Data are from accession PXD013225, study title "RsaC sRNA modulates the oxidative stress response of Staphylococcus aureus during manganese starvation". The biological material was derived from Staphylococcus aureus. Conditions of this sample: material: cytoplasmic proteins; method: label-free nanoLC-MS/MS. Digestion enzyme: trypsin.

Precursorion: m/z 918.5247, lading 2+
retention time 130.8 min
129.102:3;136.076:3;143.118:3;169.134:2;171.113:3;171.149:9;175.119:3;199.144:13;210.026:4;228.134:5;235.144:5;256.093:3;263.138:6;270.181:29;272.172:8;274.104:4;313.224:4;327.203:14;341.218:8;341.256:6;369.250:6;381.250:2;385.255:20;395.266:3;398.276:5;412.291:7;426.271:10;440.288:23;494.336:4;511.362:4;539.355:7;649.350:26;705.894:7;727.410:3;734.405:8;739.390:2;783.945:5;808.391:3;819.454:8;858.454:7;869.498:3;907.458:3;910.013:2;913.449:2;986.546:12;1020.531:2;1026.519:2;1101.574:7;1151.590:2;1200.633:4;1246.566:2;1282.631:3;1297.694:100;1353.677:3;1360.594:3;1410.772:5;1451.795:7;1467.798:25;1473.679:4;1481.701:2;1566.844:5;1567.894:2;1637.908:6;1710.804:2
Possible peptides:
* VVAVGLPVDKMNLDIPR - near certain
Elemental formula: C82H142N22O23S
Monoisotopic mass: 1835.0339 Da
Mass error: +0.5 ppm
Share of listed intensity explained: 77%
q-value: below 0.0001
Species: Staphylococcus aureus
Precursor neutral mass: 1835.035 Da
Residues whose order the peaks leave open: N12-D14
Peak identities:
129.102:3 = ?;136.076:3 = ?;143.118:3 = internal-VA-28;169.134:2 = ?;171.113:3 = internal-VA;171.149:9 = a2;175.119:3 = y1;199.144:13 = b2;210.026:4 = ?;228.134:5 = internal-NL;235.144:5 = ?;256.093:3 = ?;263.138:6 = ?;270.181:29 = b3;272.172:8 = y2;274.104:4 = ?;313.224:4 = ?;327.203:14 = internal-VAVG;341.218:8 = internal-AVGL;341.256:6 = a4;369.250:6 = b4;381.250:2 = ?;385.255:20 = y3;395.266:3 = ?;398.276:5 = a5;412.291:7 = ?;426.271:10 = b5;440.288:23 = ?;494.336:4 = ?;511.362:4 = a6;539.355:7 = b6;649.350:26 = y11^2+;705.894:7 = y12^2+;727.410:3 = y6;734.405:8 = y13^2+;739.390:2 = ?;783.945:5 = y14^2+;808.391:3 = ?;819.454:8 = y15^2+;858.454:7 = y7;869.498:3 = ?;907.458:3 = ?;910.013:2 = precursor-17^2+;913.449:2 = ?;986.546:12 = y8;1020.531:2 = ?;1026.519:2 = ?;1101.574:7 = y9;1151.590:2 = ?;1200.633:4 = y10;1246.566:2 = ?;1282.631:3 = ?;1297.694:100 = y11;1353.677:3 = ?;1360.594:3 = ?;1410.772:5 = y12;1451.795:7 = b14;1467.798:25 = y13;1473.679:4 = ?;1481.701:2 = ?;1566.844:5 = ?;1567.894:2 = ?;1637.908:6 = y15;1710.804:2 = ?